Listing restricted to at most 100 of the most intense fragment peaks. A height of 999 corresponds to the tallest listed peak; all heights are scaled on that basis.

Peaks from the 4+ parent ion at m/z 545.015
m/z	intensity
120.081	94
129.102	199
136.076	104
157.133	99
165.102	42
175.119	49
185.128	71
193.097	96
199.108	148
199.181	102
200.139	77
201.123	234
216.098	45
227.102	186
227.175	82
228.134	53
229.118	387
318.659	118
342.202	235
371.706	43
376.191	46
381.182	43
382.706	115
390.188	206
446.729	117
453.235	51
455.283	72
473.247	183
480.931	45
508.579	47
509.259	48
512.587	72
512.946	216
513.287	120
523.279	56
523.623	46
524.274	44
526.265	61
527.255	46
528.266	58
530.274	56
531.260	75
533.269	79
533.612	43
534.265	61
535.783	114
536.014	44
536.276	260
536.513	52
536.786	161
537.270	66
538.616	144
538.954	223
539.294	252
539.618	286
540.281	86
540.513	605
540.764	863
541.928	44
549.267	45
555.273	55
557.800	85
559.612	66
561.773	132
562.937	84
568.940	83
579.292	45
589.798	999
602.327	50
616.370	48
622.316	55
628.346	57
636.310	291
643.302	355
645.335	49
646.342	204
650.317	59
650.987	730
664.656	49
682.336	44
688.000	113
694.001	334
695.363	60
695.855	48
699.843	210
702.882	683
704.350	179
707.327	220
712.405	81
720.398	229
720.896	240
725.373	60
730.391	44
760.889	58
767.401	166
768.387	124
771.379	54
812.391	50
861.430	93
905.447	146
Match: PESQLSHLYGWDKYSNPR
Est. probability: 0.99
Modifications: none
Elemental formula: C98H141N27O30
Calculated mass: 2176.0338 Da
Cleavages seen: 12 of 17
Precursor neutral mass: 2176.031 Da
Order not fixed by the main ion series: S3-Q4, G10-D12, S15-P17
Marked peaks: [(136.076, "Y immonium"), (175.119, "y1"), (199.108, "a2"), (227.102, "b2"), (318.659, "y5^2"), (381.182, "b7-H2O^2"), (382.706, "y6^2"), (390.188, "b7^2"), (446.729, "b8^2"), (473.247, "y4"), (512.587, "y12^3"), (528.266, "b9^2"), (537.270, "b5-H2O"), (540.513, "parent-H2O^4"), (540.764, "parent-NH3^4"), (555.273, "b5"), (561.773, "y9^2"), (568.940, "b14^3"), (579.292, "y14^3"), (636.310, "y5"), (643.302, "y10^2"), (650.987, "y16^3"), (694.001, "y17^3"), (699.843, "y11^2"), (707.327, "b12^2"), (771.379, "b13^2"), (861.430, "y7-H2O")]

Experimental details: Experimental condition: run type: standard. Precursor fragmentation: HCD. Source: synthetic peptides.